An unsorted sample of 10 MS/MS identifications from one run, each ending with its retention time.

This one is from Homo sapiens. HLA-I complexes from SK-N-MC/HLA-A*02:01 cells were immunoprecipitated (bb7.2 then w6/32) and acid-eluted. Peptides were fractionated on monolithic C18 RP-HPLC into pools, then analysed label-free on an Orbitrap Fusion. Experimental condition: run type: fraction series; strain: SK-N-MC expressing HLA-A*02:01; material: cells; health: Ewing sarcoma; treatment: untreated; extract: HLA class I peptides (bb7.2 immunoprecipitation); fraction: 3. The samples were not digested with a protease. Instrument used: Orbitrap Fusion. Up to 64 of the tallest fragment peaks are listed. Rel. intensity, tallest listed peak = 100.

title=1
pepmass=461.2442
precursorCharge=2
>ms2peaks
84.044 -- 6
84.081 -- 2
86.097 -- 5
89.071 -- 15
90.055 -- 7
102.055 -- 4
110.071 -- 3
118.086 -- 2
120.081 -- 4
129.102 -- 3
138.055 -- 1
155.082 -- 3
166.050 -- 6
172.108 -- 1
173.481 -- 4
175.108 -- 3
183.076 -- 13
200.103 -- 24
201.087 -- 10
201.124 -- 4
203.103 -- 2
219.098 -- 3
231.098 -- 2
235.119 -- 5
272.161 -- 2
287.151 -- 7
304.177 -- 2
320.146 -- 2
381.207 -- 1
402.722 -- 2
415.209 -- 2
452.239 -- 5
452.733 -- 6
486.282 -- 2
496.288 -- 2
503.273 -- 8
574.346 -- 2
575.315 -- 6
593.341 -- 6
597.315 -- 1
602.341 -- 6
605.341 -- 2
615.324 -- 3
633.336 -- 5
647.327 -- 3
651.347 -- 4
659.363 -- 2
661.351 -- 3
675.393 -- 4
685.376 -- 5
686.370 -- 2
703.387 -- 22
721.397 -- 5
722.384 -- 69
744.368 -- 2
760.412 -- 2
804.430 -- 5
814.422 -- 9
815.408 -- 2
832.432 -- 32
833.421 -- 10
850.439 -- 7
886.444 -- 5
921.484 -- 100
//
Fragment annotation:
90.055 → y_1
219.098 → y_2
320.146 → y_3
575.315 → y_5
722.384 → y_6
850.439 → y_7
200.103 → b_2
503.273 → b_4
602.341 → b_5
703.387 → b_6
832.432 → b_7
201.087 → y_2-H2O
833.421 → y_7-NH3
183.076 → b_2-NH3
685.376 → b_6-H2O
814.422 → b_7-H2O
815.408 → b_7-NH3
172.108 → a_2
574.346 → a_5
675.393 → a_6
452.239 → parent-H2O^2
452.733 → parent-NH3^2
921.484 → parent
201.124 → VT internal
203.103 → TE-CO internal
231.098 → TE internal
304.177 → FR internal
84.044 → immonium E-H2O
102.055 → immonium E
120.081 → immonium F
Call: AQFRVTEA
ID confidence: high, 99%
RT (min): 36.9

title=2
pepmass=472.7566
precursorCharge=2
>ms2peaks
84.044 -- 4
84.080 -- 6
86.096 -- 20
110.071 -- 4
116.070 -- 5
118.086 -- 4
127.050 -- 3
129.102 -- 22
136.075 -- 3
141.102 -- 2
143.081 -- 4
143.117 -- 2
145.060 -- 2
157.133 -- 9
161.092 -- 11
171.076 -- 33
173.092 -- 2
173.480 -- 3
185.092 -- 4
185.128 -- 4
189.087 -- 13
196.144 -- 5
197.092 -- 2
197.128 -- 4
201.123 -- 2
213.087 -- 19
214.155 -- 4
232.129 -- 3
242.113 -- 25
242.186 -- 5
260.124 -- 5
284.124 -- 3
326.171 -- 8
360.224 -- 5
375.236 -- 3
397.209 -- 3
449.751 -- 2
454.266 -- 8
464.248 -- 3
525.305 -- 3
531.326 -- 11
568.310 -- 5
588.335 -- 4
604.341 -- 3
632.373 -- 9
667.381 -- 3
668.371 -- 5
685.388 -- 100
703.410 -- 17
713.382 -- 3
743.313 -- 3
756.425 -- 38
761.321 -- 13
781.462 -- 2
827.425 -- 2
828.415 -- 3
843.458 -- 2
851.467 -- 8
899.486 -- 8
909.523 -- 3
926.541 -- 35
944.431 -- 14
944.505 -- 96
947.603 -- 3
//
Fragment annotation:
118.086 → y_1
232.129 → y_2
360.224 → y_3
588.335 → y_5
685.388 → y_6
756.425 → y_7
843.458 → y_8
189.087 → b_2
260.124 → b_3
713.382 → b_7
827.425 → b_8
667.381 → y_6-H2O
171.076 → b_2-H2O
242.113 → b_3-H2O
161.092 → a_2
944.505 → parent
185.092 → PD-CO internal
213.087 → PD internal
242.186 → LK internal
284.124 → APD internal
326.171 → PDL internal
397.209 → APDL internal
454.266 → PDLK internal
568.310 → PDLKN internal
84.080 → immonium K-NH3
86.096 → immonium L/I
Call: TSAPDLKNV
ID confidence: high, 99%
RT (min): 37.7

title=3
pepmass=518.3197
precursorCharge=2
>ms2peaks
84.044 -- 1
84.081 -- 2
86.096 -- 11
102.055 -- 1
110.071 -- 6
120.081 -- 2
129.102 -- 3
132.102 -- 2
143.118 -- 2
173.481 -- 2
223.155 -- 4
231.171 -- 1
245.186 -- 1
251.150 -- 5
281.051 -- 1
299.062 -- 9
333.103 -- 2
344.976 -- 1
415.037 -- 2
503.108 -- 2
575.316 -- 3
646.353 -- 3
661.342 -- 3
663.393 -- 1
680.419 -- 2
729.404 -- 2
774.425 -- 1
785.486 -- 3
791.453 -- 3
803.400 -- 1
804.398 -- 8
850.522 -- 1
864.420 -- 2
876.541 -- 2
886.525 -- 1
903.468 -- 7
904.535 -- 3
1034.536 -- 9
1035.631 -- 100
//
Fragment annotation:
132.102 → y_1
245.186 → y_2
785.486 → y_7
251.150 → b_2
663.393 → b_6
791.453 → b_7
904.535 → b_8
774.425 → b_7-NH3
886.525 → b_8-H2O
223.155 → a_2
876.541 → a_8
1035.631 → parent
84.044 → immonium Q-NH3
84.081 → immonium K-NH3
86.096 → immonium L/I
110.071 → immonium H
Call: HLGKNLQLL
ID confidence: high, 99%
RT (min): 56.0

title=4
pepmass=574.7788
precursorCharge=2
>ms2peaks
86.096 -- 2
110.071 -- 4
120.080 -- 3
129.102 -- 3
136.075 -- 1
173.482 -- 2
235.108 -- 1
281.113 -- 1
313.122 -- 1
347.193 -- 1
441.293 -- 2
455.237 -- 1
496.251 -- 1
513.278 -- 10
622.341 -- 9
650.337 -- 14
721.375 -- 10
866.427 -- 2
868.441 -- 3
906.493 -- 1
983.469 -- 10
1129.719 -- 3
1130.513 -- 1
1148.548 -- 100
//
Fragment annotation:
281.113 → y_2
513.278 → b_4
650.337 → b_5
721.375 → b_6
868.441 → b_7
983.469 → b_8
496.251 → b_4-NH3
622.341 → a_5
1148.548 → parent
86.096 → immonium L/I
110.071 → immonium H
120.080 → immonium F
Call: RLQDHAFDF
ID confidence: high, 99%
RT (min): 57.4

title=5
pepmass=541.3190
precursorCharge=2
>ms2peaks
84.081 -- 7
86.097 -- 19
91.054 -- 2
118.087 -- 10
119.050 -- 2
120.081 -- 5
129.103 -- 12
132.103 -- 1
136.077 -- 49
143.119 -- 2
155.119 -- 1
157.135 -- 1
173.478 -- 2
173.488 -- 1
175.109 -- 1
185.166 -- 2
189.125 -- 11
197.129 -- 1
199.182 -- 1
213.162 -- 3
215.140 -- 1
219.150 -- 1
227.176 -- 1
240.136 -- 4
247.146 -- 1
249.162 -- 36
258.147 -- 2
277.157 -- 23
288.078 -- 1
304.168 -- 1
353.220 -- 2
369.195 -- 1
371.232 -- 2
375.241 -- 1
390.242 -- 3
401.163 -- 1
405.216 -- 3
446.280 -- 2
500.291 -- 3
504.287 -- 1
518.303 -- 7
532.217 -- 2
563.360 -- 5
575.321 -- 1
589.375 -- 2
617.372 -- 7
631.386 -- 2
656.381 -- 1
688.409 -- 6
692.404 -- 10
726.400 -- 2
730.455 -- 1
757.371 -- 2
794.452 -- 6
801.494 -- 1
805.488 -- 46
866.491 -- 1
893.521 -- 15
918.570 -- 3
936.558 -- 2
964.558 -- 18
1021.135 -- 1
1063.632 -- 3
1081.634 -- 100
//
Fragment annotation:
118.087 → y_1
189.125 → y_2
563.360 → y_5
692.404 → y_6
805.488 → y_7
918.570 → y_8
277.157 → b_2
390.242 → b_3
794.452 → b_6
893.521 → b_7
964.558 → b_8
249.162 → a_2
936.558 → a_8
1081.634 → parent
199.182 → LL-CO internal
219.150 → FV-CO internal
227.176 → LL internal
240.136 → EK-H2O internal
247.146 → FV internal
258.147 → EK internal
353.220 → LEK-H2O internal
371.232 → LEK internal
375.241 → KFV internal
405.216 → EKF internal
446.280 → KFVA internal
504.287 → EKFV internal
518.303 → LEKF internal
84.081 → immonium K-NH3
86.097 → immonium L/I
120.081 → immonium F
136.077 → immonium Y
Call: YLLEKFVAV
ID confidence: high, 99%
RT (min): 85.2

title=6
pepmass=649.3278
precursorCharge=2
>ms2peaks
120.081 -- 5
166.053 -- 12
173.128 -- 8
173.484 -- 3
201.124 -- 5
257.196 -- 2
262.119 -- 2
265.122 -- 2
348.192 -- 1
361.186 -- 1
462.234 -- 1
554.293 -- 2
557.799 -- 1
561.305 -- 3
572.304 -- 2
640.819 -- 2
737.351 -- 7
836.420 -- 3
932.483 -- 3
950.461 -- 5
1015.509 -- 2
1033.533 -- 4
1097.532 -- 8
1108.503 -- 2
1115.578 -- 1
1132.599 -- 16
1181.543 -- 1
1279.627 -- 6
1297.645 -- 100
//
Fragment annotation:
166.053 → y_1
265.122 → y_2
737.351 → y_6
836.420 → y_7
950.461 → y_8
1097.532 → y_9
201.124 → b_2
348.192 → b_3
462.234 → b_4
561.305 → b_5
932.483 → b_8
1033.533 → b_9
1132.599 → b_10
1115.578 → b_10-NH3
557.799 → b_10-H2O^2
173.128 → a_2
640.819 → parent-NH3^2
1297.645 → parent
262.119 → FN internal
361.186 → FNV internal
120.081 → immonium F
Call: SLFNVKDQTVM(ox)
ID confidence: high, 99%
RT (min): 56.3

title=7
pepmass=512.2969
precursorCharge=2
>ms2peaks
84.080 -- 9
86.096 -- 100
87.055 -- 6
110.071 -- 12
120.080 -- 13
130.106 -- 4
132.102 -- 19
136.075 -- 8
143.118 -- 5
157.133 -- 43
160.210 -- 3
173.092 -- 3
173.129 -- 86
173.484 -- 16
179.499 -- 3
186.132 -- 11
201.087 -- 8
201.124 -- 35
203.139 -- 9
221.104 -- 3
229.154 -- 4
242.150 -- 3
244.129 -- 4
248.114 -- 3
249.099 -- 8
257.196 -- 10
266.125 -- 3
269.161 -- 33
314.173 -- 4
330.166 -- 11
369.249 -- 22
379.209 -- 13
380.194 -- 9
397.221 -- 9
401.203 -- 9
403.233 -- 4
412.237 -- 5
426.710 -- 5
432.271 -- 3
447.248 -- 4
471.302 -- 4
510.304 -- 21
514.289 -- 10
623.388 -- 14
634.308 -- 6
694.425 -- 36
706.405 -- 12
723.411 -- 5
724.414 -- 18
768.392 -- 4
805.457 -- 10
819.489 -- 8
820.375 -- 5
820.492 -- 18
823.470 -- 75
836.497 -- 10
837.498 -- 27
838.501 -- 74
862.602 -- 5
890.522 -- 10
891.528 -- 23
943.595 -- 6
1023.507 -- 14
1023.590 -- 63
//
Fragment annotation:
132.102 → y_1
269.161 → y_2
397.221 → y_3
510.304 → y_4
623.388 → y_5
694.425 → y_6
823.470 → y_7
412.237 → y_7^2
201.124 → b_2
330.166 → b_3
401.203 → b_4
514.289 → b_5
379.209 → y_3-H2O
380.194 → y_3-NH3
805.457 → y_7-H2O
403.233 → y_7-H2O^2
173.129 → a_2
1023.590 → parent
173.092 → EA-CO internal
201.087 → EA internal
242.150 → IQ internal
266.125 → QH internal
314.173 → LEA internal
86.096 → immonium L/I
110.071 → immonium H
Call: SLEALIQHL
ID confidence: high, 99%
RT (min): 89.0

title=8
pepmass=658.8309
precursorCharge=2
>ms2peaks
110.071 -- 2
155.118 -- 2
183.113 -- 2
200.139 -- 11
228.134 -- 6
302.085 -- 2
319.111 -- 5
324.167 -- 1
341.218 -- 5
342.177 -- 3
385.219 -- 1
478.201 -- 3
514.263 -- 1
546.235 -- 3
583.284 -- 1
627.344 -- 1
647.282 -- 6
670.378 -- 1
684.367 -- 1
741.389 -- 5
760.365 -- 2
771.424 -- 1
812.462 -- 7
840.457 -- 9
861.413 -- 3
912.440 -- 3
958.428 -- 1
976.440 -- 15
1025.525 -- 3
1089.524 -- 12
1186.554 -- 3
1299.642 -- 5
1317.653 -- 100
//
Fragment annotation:
342.177 → y_3
546.235 → y_5
647.282 → y_6
760.365 → y_7
861.413 → y_8
976.440 → y_9
1089.524 → y_10
228.134 → b_2
341.218 → b_3
670.378 → b_6
771.424 → b_7
324.167 → y_3-H2O
583.284 → y_6-CH4SO
912.440 → y_9-CH4SO
958.428 → y_9-H2O
1025.525 → y_10-CH4SO
200.139 → a_2
110.071 → immonium H
Call: NLIDTITGM(ox)HSV
ID confidence: high, 99%
RT (min): 78.4

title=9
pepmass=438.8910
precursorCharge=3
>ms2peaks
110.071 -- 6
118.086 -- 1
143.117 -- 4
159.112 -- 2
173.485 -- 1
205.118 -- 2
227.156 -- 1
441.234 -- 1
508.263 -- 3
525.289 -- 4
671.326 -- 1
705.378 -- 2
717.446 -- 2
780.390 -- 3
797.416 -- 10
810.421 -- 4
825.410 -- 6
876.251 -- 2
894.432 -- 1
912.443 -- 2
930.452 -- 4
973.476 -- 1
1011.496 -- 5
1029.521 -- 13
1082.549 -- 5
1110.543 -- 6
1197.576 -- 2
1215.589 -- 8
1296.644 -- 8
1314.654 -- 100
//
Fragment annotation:
118.086 → y_1
205.118 → y_2
1029.521 → y_8
810.421 → b_7
973.476 → b_8
1110.543 → b_9
1197.576 → b_10
143.117 → a_2
1082.549 → a_9
1314.654 → parent
525.289 → DPRR internal
825.410 → PRRDYH internal
110.071 → immonium H
Call: GLDPRRDYHSV
ID confidence: high, 99%
RT (min): 32.5

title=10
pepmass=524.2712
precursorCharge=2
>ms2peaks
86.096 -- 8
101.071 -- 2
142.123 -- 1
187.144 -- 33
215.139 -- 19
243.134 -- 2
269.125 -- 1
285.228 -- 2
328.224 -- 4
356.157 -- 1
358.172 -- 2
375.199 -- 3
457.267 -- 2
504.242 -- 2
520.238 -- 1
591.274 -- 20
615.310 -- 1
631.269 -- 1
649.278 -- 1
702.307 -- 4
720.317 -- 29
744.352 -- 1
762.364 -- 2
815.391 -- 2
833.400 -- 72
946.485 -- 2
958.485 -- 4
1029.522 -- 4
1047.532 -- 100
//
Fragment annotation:
375.199 → y_3
504.242 → y_4
591.274 → y_5
720.317 → y_6
833.400 → y_7
946.485 → y_8
215.139 → b_2
328.224 → b_3
457.267 → b_4
958.485 → b_8
358.172 → y_3-NH3
702.307 → y_6-H2O
815.391 → y_7-H2O
187.144 → a_2
1047.532 → parent
243.134 → LE internal
86.096 → immonium L/I
Call: TLLESEREA
ID confidence: high, 99%
RT (min): 36.0